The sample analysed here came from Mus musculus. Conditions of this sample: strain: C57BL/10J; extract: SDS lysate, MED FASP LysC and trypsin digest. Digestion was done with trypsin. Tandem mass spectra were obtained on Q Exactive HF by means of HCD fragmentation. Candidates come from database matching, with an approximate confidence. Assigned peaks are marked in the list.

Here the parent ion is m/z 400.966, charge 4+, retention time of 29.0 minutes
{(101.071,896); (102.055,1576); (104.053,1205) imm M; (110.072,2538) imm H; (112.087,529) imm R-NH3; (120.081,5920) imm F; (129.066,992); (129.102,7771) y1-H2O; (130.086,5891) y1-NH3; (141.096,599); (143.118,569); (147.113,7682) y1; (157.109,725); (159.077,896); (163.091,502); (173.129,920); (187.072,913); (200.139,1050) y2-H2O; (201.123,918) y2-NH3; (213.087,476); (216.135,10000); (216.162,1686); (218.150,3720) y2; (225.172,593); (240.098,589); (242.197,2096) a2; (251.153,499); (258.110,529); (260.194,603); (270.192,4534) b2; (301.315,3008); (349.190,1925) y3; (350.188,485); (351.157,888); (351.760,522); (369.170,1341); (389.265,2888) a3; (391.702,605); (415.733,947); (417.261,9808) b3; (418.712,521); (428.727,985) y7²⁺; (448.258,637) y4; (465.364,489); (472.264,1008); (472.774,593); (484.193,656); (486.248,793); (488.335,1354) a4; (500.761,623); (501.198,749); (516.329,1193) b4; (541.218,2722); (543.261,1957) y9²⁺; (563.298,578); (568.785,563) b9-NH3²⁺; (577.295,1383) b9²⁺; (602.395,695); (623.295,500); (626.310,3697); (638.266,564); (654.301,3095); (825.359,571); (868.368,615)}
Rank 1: RIFVNDDRHVMAK, probability 99%
PTMs: none; Molecular formula: C69H113N23O19S; Intensity explained: 57%; Cleavages seen: 8 of 12; Source protein: Interleukin enhancer-binding factor 3 (Ilf3, Q9Z1X4); Residues: 5-17; Protein's organism: Mus musculus; Precursor neutral mass: 1599.835 Da; Order not shown by the fragments: R1-I2, N5-D6, D7-H9